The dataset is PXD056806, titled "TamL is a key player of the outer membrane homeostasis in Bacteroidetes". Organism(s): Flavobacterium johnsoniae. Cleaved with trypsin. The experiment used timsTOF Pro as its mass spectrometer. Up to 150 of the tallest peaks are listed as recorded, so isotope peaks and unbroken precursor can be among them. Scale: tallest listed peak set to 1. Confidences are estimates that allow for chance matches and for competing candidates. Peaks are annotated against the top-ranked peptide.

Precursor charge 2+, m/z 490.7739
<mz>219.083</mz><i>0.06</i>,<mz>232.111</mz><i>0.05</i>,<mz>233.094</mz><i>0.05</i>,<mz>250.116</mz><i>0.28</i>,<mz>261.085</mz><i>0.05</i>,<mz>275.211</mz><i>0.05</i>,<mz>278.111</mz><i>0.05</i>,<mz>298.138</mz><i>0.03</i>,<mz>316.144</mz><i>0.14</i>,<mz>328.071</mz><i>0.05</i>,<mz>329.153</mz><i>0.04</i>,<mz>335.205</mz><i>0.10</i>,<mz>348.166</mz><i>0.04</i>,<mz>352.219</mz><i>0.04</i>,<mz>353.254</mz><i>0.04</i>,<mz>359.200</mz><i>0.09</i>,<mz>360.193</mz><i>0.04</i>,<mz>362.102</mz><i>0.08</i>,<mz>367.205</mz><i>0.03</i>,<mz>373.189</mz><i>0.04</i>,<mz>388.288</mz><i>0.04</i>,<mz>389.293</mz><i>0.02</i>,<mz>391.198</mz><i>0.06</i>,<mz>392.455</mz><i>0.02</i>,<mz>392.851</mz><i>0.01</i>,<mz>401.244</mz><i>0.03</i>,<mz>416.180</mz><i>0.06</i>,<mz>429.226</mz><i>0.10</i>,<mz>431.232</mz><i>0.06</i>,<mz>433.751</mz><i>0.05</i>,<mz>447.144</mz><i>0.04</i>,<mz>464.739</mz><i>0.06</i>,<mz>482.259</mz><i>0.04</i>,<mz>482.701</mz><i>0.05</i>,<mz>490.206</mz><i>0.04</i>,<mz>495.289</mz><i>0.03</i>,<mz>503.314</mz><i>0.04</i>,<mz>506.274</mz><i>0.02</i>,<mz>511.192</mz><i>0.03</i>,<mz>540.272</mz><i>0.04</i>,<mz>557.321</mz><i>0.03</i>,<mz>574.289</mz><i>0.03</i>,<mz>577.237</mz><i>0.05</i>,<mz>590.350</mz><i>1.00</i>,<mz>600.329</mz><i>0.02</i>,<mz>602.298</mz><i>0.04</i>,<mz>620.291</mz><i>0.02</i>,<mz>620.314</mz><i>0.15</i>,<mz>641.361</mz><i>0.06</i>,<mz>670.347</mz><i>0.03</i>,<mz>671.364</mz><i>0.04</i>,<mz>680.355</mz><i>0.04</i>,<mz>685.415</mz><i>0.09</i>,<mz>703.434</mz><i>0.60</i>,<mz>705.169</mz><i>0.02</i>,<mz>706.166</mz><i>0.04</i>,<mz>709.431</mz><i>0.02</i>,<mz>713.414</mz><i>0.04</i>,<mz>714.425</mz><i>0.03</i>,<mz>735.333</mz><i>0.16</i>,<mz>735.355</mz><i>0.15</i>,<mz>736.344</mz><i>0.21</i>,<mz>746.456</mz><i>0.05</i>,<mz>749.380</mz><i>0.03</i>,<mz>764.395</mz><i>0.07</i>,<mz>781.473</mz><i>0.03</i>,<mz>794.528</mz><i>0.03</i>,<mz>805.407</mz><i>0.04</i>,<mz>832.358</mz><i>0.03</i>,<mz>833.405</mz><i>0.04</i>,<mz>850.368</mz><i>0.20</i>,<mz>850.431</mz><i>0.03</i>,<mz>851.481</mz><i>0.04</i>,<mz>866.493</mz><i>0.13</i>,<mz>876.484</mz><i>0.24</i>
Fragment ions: 275.211 -> y2+ +KK, 388.288 -> y3+ +L, 503.314 -> y4+ +D, 590.350 -> y5+ +S, 703.434 -> y6+ +I, 352.219 -> y6++, 866.493 -> y7+ +Y, 433.751 -> y7++, 278.111 -> b2+ +NY, 391.198 -> b3+ +I, 685.415 -> y6-H2O+, 261.085 -> b2-NH3+, 373.189 -> b3-H2O+, 250.116 -> a2+, 482.259 -> precursor-NH3++, 389.293 -> y3+ isotope
Top hit: NYISDLKK, 99%
Mods: none
Chemical formula: C44H73N11O14
Calculated monoisotopic mass: 979.5338 Da
Intensity explained: 43%
Bond coverage: 6 of 7
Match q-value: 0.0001
Measured neutral mass: 979.533 Da
Order not fixed by the main ion series: none